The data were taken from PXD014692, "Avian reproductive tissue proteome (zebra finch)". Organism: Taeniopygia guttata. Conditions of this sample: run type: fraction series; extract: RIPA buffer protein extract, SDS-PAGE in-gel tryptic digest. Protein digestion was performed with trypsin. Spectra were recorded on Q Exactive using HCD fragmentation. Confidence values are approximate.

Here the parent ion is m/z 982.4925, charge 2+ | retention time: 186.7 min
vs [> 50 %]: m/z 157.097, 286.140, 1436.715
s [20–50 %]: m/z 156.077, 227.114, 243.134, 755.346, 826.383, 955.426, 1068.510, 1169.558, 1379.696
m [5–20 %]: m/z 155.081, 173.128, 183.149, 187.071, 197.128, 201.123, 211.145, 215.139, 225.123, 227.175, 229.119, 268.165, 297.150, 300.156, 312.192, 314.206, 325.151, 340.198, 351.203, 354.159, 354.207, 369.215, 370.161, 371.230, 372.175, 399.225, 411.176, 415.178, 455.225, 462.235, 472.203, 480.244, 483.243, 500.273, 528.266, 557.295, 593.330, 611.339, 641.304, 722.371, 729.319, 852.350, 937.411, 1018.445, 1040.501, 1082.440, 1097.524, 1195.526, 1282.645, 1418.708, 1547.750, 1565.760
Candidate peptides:
* GVELEGPLTLEANWDIAH (99%)
Mass error: +0.9 ppm; Share of listed intensity explained: 80%; Observed mass: 1962.970 Da
Fragment matches:
- y1+, 156.077
- y2+, 227.114
- y3+, 340.198
- y4+, 455.225
- y5+, 641.304
- y6+, 755.346
- y7+, 826.383
- y8+, 955.426
- y9+, 1068.510
- y10+, 1169.558
- y11+, 1282.645
- y12+, 1379.696
- y13+, 1436.715
- y14+, 1565.760
- b2+, 157.097
- b3+, 286.140
- b4+, 399.225
- b5+, 528.266
- y8-H2O+, 937.411
- y13-H2O+, 1418.708
- y14-H2O+, 1547.750
- a4+, 371.230
- a5+, 500.273
- internal-GP, 155.081
- internal-PL-CO, 183.149
- internal-EG, 187.071
- internal-LT-H2O, 197.128
- internal-VE-CO, 201.123
- internal-PL, 211.145
- internal-LT, 215.139
- internal-EL-H2O, 225.123
- internal-VE, 229.119
- internal-EL, 243.134
- internal-GPL, 268.165
- internal-LEG, 300.156
- internal-PLT, 312.192
- internal-GPLT, 369.215
- internal-ELE, 372.175